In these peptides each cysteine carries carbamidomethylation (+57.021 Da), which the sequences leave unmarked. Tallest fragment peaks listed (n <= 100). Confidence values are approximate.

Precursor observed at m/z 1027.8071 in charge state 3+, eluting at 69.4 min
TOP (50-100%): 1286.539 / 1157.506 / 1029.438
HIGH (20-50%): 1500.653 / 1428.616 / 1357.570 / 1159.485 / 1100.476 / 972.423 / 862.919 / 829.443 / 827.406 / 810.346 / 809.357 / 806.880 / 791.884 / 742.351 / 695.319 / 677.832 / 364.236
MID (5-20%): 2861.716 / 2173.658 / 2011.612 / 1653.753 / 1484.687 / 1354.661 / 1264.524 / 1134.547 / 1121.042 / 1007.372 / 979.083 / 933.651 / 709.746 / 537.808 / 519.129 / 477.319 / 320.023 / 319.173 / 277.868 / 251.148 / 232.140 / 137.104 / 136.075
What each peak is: 232.140 (y2), 319.173 (y3), 695.319 (y6), 809.357 (y7), 972.423 (y8), 1029.438 (y9), 1100.476 (y10), 1157.506 (y11), 1286.539 (y12), 1357.570 (y13), 1428.616 (y14), 1484.687 (y28^2), 251.148 (b2), 364.236 (b3), 477.319 (b4), 1134.547 (b10), 1354.661 (b12), 677.832 (b12^2), 742.351 (b13^2), 791.884 (b14^2), 827.406 (b15^2), 862.919 (b16^2), 136.075 (imm(Y))
Best hit: IHLLPSM[Oxidation]NPDGYEVAAAEGAGYNGW[Dioxidation]TSGR (confidence 65%); else IHLLP[Oxidation]SMNPDGYEVAAAEGAGYNGW[Dioxidation]TSGR (confidence 10%); else IHLLPSMNP[Oxidation]DGYEVAAAEGAGYNGW[Dioxidation]TSGR (confidence 10%)
Same sequence; the site is what is uncertain.
Protein's organism: Mus musculus

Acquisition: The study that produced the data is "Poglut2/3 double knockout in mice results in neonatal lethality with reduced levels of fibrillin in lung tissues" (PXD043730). Source species: Mus musculus. The digest was prepared with trypsin. The measurements used Q Exactive as the mass spectrometer and HCD for fragmentation.